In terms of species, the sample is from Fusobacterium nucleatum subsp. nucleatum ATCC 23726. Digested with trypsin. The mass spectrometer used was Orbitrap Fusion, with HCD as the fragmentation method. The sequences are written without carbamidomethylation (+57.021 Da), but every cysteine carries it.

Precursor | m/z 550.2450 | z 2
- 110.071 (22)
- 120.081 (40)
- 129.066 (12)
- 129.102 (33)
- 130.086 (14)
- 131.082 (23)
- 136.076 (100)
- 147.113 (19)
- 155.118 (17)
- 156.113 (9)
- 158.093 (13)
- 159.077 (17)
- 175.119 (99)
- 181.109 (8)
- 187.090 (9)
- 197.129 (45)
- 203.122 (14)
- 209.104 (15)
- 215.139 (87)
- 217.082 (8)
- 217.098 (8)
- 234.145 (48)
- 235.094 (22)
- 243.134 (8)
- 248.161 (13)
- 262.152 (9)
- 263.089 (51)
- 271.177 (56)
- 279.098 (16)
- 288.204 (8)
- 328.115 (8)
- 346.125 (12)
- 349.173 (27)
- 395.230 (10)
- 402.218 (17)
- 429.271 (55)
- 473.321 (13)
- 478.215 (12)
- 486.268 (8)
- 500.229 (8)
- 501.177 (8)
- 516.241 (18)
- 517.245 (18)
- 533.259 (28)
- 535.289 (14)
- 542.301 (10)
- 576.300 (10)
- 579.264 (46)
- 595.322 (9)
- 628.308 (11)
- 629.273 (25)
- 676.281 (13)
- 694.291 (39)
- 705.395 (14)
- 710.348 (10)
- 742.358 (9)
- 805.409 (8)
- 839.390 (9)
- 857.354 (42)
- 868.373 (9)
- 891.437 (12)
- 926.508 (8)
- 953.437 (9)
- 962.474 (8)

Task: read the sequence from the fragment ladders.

From precursor m/z 550.2450 and charge 2+, the neutral mass comes to 1098.475 Da.

Reading from the C-terminal end, the y series starts at water plus a proton (19.018):
y1 147.113: +128.095 = K
y2 234.145: +87.032 = S
y3 349.173: +115.028 = D
y4 478.215: +129.042 = E
y5 579.264: +101.049 = T
y6 694.291: +115.027 = D
y7 857.354: +163.063 = Y
End of the y ladder to MH+: 242.13 = a gap (could be E + L/I, or K + N, in either order)

These singly charged ions give only part of the sequence: {242.13}YDTEDSK.

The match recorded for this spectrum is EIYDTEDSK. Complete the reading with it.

Gap 242.13 -> EI (242.127)
Total: 1098.472 Da calculated, 1098.475 Da from the precursor.

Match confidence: almost certain, 99%
Ion assignments: y1-18 (129.10), y1-17 (130.09), Y immonium (136.08), y1 (147.11), a2 (215.14), y2 (234.15), b2 (243.13), internal DTE-18 (328.12), internal DTE (346.13), y3 (349.17), y4 (478.22), y5 (579.26), y6-18 (676.28), y6 (694.29), y7 (857.35)